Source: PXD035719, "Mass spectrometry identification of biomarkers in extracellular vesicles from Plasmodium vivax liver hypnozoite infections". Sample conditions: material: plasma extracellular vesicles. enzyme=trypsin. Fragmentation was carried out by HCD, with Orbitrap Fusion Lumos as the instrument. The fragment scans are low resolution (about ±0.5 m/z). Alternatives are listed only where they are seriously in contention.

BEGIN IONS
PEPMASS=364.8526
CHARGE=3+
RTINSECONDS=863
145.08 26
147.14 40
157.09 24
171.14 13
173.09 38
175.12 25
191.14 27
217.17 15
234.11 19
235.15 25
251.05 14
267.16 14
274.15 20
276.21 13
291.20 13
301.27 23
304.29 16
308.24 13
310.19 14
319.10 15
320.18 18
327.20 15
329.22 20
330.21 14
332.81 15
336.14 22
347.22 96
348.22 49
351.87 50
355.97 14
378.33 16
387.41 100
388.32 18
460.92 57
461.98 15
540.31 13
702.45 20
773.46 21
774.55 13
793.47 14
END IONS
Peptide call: GDFATRGPGSK (prob. 0.99)
Calculated monoisotopic mass: 1091.5360 Da | Error: -0.0 ppm | Matched intensity: 49% | Backbone bonds with an ion: 7 of 10 | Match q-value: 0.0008 | Precursor neutral mass: 1091.536 Da | Residues whose order the peaks leave open: G1-D2, R6-P8
Interpreted peaks:
- 147.14: y_1
- 234.11: y_2
- 291.20: y_3
- 301.27: y_6 2+
- 702.45: y_7
- 351.87: y_7 2+
- 235.15: y_7 3+
- 773.46: y_8
- 387.41: y_8 2+
- 460.92: y_9 2+
- 173.09: b_2
- 320.18: b_3
- 217.17: y_2-NH3
- 274.15: y_3-NH3
- 145.08: a_2
- 774.55: y_8 isotope